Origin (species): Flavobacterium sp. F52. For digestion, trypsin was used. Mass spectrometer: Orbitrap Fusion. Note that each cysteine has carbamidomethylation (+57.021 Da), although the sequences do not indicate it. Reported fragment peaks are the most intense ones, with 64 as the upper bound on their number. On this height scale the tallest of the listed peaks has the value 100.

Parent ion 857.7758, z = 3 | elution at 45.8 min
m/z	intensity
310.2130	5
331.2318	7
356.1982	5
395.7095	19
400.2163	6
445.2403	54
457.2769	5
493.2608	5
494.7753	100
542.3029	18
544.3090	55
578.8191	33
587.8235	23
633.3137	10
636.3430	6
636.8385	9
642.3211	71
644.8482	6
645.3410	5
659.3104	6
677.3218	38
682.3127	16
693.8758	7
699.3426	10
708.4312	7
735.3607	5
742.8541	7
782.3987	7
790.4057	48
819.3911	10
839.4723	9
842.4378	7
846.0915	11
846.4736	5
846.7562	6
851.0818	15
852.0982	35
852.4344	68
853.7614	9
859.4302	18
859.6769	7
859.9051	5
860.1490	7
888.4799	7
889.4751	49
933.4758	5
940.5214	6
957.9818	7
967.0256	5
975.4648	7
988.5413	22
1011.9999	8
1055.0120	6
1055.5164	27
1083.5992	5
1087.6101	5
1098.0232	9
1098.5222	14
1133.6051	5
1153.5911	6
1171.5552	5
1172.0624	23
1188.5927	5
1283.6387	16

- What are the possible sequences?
  YSPN[+0.9840]TIIVVVSNPMDTMTYLALK 90%

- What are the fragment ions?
  642.3211,y_11^2+
852.4344,precursor-NH3^3+ isotope
889.4751,b_8
790.4057,b_7
677.3218,b_6
852.0982,precursor-NH3^3+
988.5413,b_9
1283.6387,y_11
633.3137,y_11-H2O^2+
699.3426,y_12^2+
839.4723,y_7
708.4312,y_6
742.8541,y_13^2+
331.2318,y_3
940.5214,y_8
659.3104,b_6-H2O
1087.6101,b_10

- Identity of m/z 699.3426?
  The peak at m/z 699.3426 comes from y_12^2+, that is, the last 12 residues (NPMDTMTYLALK), charge 2+.

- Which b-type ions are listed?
  b6, b7, b8, b9 and b10.

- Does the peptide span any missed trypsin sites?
  No missed sites.